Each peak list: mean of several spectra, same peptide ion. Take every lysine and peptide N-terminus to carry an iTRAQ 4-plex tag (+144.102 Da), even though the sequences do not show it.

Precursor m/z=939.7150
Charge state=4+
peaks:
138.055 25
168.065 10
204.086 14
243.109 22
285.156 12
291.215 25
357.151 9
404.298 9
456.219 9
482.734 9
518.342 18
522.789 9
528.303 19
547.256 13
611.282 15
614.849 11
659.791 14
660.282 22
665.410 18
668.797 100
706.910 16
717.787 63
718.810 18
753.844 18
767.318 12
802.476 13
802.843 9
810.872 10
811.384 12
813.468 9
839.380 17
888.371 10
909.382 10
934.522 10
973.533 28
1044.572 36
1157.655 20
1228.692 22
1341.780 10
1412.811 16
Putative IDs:
1. SRASGS[Phospho]YEEQDVANGINQNVALAIAGNHFNLK	0.35
2. S[Phospho]RASGSYEEQDVANGINQNVALAIAGNHFNLK	0.30
3. SRAS[Phospho]GSYEEQDVANGINQNVALAIAGNHFNLK	0.30
The fragments leave the site open.
Protein: Dedicator of cytokinesis protein 8 (Dock8, Q8C147)
Residues: 1241-1272
Peak labels, taking the likeliest candidate: 243.109 (internal NQ); 285.156 (internal VAN); 291.215 (y1); 357.151 (internal NQN); 404.298 (y2); 456.219 (internal NQNV); 482.734 (b8-H3PO4++); 518.342 (y3); 522.789 (y8++); 528.303 (b4-H2O); 547.256 (b9-H3PO4++); 611.282 (b10-H3PO4++); 614.849 (y10++); 665.410 (y4); 668.797 (b11-H3PO4++); 706.910 (y12++); 717.787 (b11++); 753.844 (b13-H3PO4++); 767.318 (b12++); 802.476 (y5); 802.843 (b13++); 810.872 (b14-H3PO4++); 811.384 (b14-H3PO4++ iso1); 813.468 (y14++); 839.380 (b15-H3PO4++); 888.371 (b15++); 934.522 (y16++); 973.533 (y7); 1044.572 (y8); 1157.655 (y9); 1228.692 (y10); 1341.780 (y11); 1412.811 (y12)

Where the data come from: Sample: Mus musculus. MS2 fragmentation method: HCD.